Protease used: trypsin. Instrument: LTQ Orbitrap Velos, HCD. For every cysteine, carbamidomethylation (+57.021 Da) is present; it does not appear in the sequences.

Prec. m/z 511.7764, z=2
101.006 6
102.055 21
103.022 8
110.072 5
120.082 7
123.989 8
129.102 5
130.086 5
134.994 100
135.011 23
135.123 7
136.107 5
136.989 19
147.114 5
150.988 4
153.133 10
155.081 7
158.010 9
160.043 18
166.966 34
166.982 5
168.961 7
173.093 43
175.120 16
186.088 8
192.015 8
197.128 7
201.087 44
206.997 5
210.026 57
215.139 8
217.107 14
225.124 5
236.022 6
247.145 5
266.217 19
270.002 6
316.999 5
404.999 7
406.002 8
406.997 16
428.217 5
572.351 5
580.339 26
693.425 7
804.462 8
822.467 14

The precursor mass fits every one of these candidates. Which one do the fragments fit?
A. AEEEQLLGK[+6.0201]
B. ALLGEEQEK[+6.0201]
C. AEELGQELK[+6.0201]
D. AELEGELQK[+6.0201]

The answer is C, AEELGQELK[+6.0201]. A count of matched b and y ions gives 4 for A, 1 for B, 6 for C and 4 for D.

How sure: 99%
Fragment annotation: b_2 at 201.087, a_2 at 173.093, y_5 at 580.339, immonium E at 102.055, y_2 at 266.217, y_7 at 822.467, y_1 at 153.133, y_7-H2O at 804.462, y_6 at 693.425, y_1-H2O at 135.123, ELGQ internal at 428.217, y_1-NH3 at 136.107